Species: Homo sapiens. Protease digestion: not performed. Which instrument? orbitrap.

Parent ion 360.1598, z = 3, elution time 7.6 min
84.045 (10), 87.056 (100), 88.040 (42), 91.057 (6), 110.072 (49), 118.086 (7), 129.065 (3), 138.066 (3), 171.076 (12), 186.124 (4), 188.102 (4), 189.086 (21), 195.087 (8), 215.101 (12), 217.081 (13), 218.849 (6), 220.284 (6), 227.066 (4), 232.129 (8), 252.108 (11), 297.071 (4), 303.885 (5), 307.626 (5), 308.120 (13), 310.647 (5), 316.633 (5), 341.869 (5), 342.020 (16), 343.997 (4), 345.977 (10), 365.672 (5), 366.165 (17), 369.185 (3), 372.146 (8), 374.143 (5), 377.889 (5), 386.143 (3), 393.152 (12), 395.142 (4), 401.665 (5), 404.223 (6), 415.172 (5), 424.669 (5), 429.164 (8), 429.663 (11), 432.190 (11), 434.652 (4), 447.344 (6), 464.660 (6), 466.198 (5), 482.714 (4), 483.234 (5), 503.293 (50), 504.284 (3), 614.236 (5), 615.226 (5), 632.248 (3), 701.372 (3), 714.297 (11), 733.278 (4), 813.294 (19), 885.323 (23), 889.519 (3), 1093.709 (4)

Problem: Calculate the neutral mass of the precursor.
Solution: Neutral mass = 3 × (m/z − 1.00728) = 1077.458 Da.

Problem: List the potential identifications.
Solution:
  NTDQHNHNV - almost certain

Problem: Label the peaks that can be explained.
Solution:
* 84.045 = imm Q-NH3
* 87.056 = a1+
* 88.040 = imm D
* 110.072 = imm H
* 118.086 = y1+
* 188.102 = a2+
* 215.101 = y2-NH3+
* 232.129 = y2+
* 310.647 = y5++
* 366.165 = y6-NH3++
* 369.185 = y3+
* 415.172 = b7-H2O++
* 432.190 = y7++
* 466.198 = y4-NH3+
* 482.714 = y8++
* 483.234 = y4+

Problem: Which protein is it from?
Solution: Golgi-specific brefeldin A-resistance guanine nucleotide exchange factor 1 (GBF1, Q92538), residues 835 to 843.

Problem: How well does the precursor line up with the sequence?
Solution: The theoretical m/z is 360.1602, which gives an error of -1.1 ppm.

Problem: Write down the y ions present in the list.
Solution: y1, y2, y3, y4, y5, y7 and y8.